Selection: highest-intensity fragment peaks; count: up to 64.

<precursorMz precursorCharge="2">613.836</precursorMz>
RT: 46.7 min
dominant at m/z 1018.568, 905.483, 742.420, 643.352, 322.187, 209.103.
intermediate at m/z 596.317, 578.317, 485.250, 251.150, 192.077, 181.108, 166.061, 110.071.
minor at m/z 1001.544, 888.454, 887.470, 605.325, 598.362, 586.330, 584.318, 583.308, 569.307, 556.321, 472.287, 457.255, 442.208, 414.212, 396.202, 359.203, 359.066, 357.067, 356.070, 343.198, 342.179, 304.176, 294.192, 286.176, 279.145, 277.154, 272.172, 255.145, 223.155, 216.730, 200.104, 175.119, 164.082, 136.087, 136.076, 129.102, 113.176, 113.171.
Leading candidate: AHLYVGNLSPR
Chance of being right: 0.99
PTMs: none | Molecular formula: C55H87N17O15 | Theoretical neutral mass: 1225.6568 Da | Backbone bonds with an ion: 10 of 10 | From protein: Polyadenylate-binding protein (A0A0F7ST56) | Position in protein: 326-336 | Measured neutral mass: 1225.657 Da | Order not shown by the fragments: none
Explained peaks: b2 at 209.10 | y9 at 1018.57 | y8 at 905.48 | b3 at 322.19 | y7 at 742.42 | y6 at 643.35 | a2 at 181.11 | y10++ at 578.32 | imm(H) at 110.07 | b4 at 485.25 | int. HL at 251.15 | b3-H2O at 304.18 | y2-NH3 at 255.15 | y2 at 272.17 | int. HL-CO at 223.16 | b5 at 584.32 | y3 at 359.20 | a4 at 457.26 | y5 at 586.33 | imm(Y) at 136.08 | y1 at 175.12 | y4 at 472.29 | y3-NH3 at 342.18 | a5 at 556.32 | int. HLY at 414.21 | y9-NH3 at 1001.54 | y8-NH3 at 888.45 | int. LY at 277.15 | y5-NH3 at 569.31 | y8-H2O at 887.47 | precursor-NH3++ at 605.33 | a3 at 294.19

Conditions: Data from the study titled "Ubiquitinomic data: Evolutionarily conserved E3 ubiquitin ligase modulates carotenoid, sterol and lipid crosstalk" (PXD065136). The sample under study is from Phaffia rhodozyma. Recorded for this sample: strain: CBS 6938; material: cells; time: 12 h culture; extract: K-ε-GG ubiquitin remnant peptide enrichment. Proteolysis: trypsin. The fragmentation method was HCD, and the measurements were made on Q Exactive HF-X.